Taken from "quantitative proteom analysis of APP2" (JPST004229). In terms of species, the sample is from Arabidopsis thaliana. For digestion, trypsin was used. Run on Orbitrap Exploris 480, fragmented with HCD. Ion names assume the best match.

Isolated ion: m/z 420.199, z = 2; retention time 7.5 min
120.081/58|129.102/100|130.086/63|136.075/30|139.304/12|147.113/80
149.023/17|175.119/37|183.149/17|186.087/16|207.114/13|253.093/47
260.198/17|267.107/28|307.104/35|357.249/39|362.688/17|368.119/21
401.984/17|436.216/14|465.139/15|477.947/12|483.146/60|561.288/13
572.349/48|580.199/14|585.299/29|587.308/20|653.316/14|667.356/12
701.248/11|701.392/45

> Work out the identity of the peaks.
{"147.113": "y1", "260.198": "y2", "357.249": "y3", "587.308": "y5", "362.688": "y6 2+", "253.093": "b2", "368.119": "b3", "483.146": "b4", "580.199": "b5", "129.102": "y1-H2O", "130.086": "y1-NH3", "465.139": "b4-H2O"}

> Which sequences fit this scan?
DHDDPLK
Certainty: 0.99